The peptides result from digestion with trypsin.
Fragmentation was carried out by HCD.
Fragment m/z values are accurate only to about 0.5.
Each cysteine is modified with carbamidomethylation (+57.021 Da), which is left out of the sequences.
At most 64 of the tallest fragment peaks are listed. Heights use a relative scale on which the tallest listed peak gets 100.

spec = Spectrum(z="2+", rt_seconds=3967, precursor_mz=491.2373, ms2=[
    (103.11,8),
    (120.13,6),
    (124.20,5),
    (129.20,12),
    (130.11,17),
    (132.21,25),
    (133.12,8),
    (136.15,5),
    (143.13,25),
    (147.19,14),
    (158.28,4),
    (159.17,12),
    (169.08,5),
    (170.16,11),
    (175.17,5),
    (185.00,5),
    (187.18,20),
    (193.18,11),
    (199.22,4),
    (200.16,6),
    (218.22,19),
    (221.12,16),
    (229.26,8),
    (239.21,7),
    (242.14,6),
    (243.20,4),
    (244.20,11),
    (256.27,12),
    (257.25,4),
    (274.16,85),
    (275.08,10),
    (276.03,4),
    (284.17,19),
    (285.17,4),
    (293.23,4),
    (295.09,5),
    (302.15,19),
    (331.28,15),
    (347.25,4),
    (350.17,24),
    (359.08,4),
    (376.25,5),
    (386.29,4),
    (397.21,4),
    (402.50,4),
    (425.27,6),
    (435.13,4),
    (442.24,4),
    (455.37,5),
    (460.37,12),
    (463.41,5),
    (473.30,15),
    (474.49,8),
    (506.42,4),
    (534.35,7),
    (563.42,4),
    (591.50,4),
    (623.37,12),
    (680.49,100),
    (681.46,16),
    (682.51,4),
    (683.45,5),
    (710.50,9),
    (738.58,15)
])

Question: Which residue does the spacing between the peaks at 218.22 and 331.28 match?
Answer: The observed gap, 113.06, agrees with the residue mass of leucine or isoleucine (L/I), 113.08.

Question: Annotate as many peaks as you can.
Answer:
y1+	147.19
y2+	218.22
y3+	331.28
y4+	460.37
y5+	623.37
y6+	680.49
b2+	302.15
y1-H2O+	129.20
y1-NH3+	130.11
y2-H2O+	200.16
y4-H2O+	442.24
b2-H2O+	284.17
a2+	274.16
imm(Y)	136.15
imm(W)	159.17
y6+ iso1	681.46

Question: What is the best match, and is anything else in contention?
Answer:
1) DWGYELAK (firm, 99%)